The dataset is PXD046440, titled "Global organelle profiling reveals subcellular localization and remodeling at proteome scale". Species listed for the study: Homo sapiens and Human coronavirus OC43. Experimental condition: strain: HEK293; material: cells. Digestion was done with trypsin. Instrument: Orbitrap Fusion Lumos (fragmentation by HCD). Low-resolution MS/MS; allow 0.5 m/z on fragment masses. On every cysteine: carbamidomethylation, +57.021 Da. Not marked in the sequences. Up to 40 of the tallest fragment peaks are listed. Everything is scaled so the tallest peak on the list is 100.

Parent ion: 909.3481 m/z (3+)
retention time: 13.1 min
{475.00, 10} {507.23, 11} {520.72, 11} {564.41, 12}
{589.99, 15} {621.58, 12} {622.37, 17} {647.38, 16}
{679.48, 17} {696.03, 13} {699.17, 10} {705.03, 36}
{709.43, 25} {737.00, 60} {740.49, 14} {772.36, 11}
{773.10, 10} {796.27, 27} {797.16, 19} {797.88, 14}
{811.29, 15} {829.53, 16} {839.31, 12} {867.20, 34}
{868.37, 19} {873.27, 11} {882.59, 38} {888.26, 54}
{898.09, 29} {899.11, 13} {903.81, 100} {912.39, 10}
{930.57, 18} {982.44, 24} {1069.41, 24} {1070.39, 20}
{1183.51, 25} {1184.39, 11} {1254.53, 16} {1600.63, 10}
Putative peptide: RYESYGM(+15.99)HSDDDANSDASSACSER [0.99]
Modified residues: oxidation on M7; Calculated mass: 2725.0253 Da; Explained intensity: 49%; Bonds covered: 13 of 23; From protein: CLIP-associating protein 2 (CLASP2, O75122); Protein positions: 613-636; Protein's organism: Homo sapiens; Precursor neutral mass: 2725.022 Da
Fragment assignments: y(5) at 622.37, y(6) at 709.43, y(7) at 796.27, y(8) at 867.20, y(9) at 982.44, y(10) at 1069.41, y(11) at 1183.51, y(12) at 1254.53, y(17) 2+ at 912.39, b(5) at 699.17, b(8) 2+ at 520.72, b(9) 2+ at 564.41, b(11) 2+ at 679.48, b(12) 2+ at 737.00, b(13) 2+ at 772.36, b(14) 2+ at 829.53, b(15) 2+ at 873.27, b(16) 2+ at 930.57, y(8) 13C at 868.37, y(10) 13C at 1070.39, y(11) 13C at 1184.39